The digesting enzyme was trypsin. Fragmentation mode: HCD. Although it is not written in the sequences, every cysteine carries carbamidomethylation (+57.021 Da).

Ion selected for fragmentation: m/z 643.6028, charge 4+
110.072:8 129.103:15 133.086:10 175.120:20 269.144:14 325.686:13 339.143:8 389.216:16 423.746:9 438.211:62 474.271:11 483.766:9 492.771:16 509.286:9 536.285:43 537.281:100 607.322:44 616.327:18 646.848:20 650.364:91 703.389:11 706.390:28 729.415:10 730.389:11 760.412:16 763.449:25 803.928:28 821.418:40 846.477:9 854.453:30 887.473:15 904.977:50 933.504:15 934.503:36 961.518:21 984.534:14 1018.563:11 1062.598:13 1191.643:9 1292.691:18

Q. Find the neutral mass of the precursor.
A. Neutral mass: 2570.382 Da; formula: (m/z − 1.00728) × 4.

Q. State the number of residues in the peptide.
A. Its length is 23 residues.

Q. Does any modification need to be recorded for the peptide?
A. The answer is no.

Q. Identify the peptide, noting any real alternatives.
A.
1. HSNVVILTTSNITEKIDVAFVDR, 0.99

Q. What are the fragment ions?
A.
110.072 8 imm. H
129.103 15 unknown
133.086 10 unknown
175.120 20 y1
269.144 14 b5 2+
325.686 13 b6 2+
339.143 8 b3
389.216 16 y3
423.746 9 b8-H2O 2+
438.211 62 b4
474.271 11 b9-H2O 2+
483.766 9 unknown
492.771 16 unknown
509.286 9 a5
536.285 43 y4
537.281 100 b5
607.322 44 y5
616.327 18 unknown
646.848 20 y11 2+
650.364 91 b6
703.389 11 y12 2+
706.390 28 y6
729.415 10 unknown
730.389 11 unknown
760.412 16 y13 2+
763.449 25 b7
803.928 28 y14 2+
821.418 40 y7
846.477 9 unknown
854.453 30 y15 2+
887.473 15 unknown
904.977 50 y16 2+
933.504 15 b17 2+
934.503 36 y8
961.518 21 y17 2+
984.534 14 unknown
1018.563 11 b19 2+
1062.598 13 y9
1191.643 9 y10
1292.691 18 y11